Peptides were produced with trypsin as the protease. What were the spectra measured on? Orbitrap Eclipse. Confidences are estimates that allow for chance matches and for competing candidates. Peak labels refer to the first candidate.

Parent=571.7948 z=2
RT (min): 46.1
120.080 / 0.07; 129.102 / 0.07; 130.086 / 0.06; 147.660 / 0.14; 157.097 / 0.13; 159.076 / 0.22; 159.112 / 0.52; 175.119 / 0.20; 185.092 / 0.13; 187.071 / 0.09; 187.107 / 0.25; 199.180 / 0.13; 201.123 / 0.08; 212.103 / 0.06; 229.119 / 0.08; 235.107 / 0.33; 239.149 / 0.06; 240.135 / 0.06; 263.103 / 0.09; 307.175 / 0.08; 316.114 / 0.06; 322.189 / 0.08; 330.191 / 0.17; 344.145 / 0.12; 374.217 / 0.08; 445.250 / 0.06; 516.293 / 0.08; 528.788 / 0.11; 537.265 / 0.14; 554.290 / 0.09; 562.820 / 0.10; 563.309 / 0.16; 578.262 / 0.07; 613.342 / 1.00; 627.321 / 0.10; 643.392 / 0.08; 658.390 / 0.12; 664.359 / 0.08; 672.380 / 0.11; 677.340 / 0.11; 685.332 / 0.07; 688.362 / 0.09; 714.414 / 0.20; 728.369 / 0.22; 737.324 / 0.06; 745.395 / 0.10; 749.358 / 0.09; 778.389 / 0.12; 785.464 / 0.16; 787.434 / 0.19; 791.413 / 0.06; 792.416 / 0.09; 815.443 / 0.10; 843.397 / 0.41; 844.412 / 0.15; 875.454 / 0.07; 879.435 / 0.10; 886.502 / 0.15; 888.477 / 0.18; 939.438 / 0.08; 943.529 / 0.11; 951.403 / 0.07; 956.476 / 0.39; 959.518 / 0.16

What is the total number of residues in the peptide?
Its length is 11 residues.

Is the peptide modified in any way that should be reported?
No, none to report.

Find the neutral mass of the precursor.
1141.575 Da. Working: subtract the proton mass 1.00728 from the m/z, then multiply by 2.

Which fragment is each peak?
175.119 y1 +R; 374.217 y3 +AQ; 445.250 y4 +A; 516.293 y5 +A; 613.342 y6 +P; 307.175 y6^2; 728.369 y7 +D; 843.397 y8 +D; 956.476 y9 +L; 187.107 b2 +SV; 159.112 a2; 240.135 PAA internal; 344.145 LDD internal

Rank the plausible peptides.
SVLDDPAAAQR
Confidence in the match: 0.99

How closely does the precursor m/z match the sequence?
Taking 571.7937 as the calculated m/z, the error equals +2.0 ppm.

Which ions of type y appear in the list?
y1, y3, y4, y5, y6, y7, y8 and y9.

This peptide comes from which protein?
Glycogen synthase (Rv3032, P9WMY9), residues 354 to 364.

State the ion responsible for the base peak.
It is y6 at m/z 613.342: the last 6 residues (PAAAQR), charge 1+.